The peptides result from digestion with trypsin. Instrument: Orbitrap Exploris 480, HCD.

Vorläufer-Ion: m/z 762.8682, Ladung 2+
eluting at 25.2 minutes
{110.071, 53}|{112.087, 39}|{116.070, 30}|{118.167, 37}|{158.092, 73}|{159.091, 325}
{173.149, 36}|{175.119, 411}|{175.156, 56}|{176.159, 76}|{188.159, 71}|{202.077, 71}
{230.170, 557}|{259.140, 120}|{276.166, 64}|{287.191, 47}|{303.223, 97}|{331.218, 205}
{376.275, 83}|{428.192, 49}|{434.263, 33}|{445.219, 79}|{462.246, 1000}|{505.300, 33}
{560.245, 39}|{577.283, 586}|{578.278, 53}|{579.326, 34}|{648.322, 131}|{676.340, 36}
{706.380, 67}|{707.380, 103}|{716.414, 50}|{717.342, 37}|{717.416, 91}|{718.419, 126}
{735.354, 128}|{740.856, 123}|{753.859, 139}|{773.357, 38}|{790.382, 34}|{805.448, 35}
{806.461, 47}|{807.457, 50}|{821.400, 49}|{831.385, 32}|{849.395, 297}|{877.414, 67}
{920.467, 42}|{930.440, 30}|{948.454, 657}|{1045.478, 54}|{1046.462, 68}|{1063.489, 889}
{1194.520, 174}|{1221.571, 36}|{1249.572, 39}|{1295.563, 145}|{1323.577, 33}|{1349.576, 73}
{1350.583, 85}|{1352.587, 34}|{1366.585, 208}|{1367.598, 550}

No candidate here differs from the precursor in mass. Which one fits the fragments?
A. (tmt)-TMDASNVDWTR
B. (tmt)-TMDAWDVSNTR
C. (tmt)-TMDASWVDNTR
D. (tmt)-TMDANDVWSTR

Candidate A. Matched b and y ions per candidate: 14 for A, 10 for B, 12 for C and 10 for D.

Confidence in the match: 99%
Peak assignments: y1 at 175.119, y2 at 276.166, y3 at 462.246, y5 at 676.340, y6 at 790.382, y7 at 877.414, y10 at 1194.520, b1 at 331.218, b3 at 577.283, b4 at 648.322, b5 at 735.354, b6 at 849.395, b8 at 1063.489, b9 at 1249.572, y1-NH3 at 158.092, y2-NH3 at 259.140, y3-NH3 at 445.219, y4-NH3 at 560.245, y6-NH3 at 773.357, b5-H2O at 717.342, b6-H2O at 831.385, b8-H2O at 1045.478, b8-NH3 at 1046.462, a1 at 303.223, a2 at 434.263, a6 at 821.400, a9 at 1221.571, p-H2O²⁺ at 753.859, immonium R-NH3 at 112.087, immonium W at 159.091, intact tag at 230.170